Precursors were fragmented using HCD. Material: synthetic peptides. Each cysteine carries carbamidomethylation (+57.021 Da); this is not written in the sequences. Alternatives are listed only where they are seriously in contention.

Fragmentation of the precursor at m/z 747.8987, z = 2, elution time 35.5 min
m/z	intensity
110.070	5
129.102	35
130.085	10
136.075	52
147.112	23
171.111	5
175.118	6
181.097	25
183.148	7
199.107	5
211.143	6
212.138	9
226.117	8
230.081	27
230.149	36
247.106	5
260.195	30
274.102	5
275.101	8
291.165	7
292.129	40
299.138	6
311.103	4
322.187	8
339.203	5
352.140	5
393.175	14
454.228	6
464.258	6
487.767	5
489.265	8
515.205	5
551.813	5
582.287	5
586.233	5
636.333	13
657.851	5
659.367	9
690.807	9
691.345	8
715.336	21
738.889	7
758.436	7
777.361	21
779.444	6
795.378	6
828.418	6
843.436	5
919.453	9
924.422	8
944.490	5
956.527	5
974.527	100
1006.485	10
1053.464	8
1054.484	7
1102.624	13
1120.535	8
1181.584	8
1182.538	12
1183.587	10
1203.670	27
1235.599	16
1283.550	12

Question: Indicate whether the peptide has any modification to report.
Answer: No, there is none to report.

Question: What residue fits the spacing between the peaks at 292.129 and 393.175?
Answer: The match is threonine (T): gap 101.046, residue mass 101.048.

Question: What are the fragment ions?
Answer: 147.112 is y1; 260.195 is y2; 489.265 is y5; 636.333 is y6; 974.527 is y9; 487.767 is y9^2+; 1102.624 is y10; 551.813 is y10^2+; 1203.670 is y11; 292.129 is b2; 393.175 is b3; 1235.599 is b11; 129.102 is y1-H2O; 130.085 is y1-NH3; 657.851 is y12-NH3^2+; 275.101 is b2-NH3; 738.889 is precursor-H2O^2+; 212.138 is int. TK-H2O; 226.117 is int. PQ; 230.149 is int. TK; 339.203 is int. PQL; 136.075 is Imm-Y

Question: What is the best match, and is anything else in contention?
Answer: YQTKPQLFGGDIK
Reliability: almost certain

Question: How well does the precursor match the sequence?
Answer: The expected m/z is 747.9012, making the error -3.3 ppm.

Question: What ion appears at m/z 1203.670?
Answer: It is y11 at m/z 1203.670: the last 11 residues (TKPQLFGGDIK), charge 1+.